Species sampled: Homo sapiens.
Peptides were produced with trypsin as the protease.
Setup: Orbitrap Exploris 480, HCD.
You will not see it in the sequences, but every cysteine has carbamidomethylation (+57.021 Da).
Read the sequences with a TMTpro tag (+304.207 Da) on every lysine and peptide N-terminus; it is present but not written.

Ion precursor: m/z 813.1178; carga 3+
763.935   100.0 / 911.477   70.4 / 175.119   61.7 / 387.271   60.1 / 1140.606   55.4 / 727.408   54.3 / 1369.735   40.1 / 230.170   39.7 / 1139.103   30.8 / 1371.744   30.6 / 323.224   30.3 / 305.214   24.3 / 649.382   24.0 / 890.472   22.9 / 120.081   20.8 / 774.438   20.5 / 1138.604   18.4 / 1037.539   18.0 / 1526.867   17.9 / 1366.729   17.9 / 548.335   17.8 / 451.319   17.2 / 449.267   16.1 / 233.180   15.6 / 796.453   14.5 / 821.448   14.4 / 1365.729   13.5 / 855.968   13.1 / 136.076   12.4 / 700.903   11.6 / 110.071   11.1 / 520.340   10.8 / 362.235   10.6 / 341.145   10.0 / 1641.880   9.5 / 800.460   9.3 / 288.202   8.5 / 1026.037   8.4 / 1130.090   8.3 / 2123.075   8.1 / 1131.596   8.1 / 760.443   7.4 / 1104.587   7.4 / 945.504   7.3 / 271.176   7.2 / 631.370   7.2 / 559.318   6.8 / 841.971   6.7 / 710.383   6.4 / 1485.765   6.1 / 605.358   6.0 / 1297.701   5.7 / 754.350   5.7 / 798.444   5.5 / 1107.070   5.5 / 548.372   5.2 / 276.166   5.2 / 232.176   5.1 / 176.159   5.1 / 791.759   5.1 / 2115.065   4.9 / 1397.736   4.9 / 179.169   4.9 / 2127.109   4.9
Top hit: GSVTFN[Deamidated]GKFYPAGDVLR
Est. probability: 99%
Other possibilities: -
Mods: deamidation on N6; Monoisotopic mass: 2436.3298 Da; Precursor error: +0.7 ppm; Cleavages seen: 13 of 16; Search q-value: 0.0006; From protein: IgGFc-binding protein (FCGBP, Q9Y6R7); Protein positions: 176-192
Assignments:
imm(F)	120.081
imm(Y)	136.076
y_1	175.119
y_2-17	271.176
y_2	288.202
tag ion	305.214
int PAGD	341.145
b_1	362.235
y_3	387.271
b_2	449.267
a_3	520.340
b_3	548.335
y_5	559.318
int N[Deamidated]GK	605.358
b_4-18	631.370
b_4	649.382
b_8^2+	700.903
y_7-17	710.383
y_7	727.408
y_11^2+	763.935
b_9^2+	774.438
b_5	796.453
int GKFY	800.460
y_12^2+	821.448
b_10^2+	855.968
y_8	890.472
b_6	911.477
y_14^2+	945.504
b_14^2+	1026.037
y_9	1037.539
y_11	1526.867
y_12	1641.880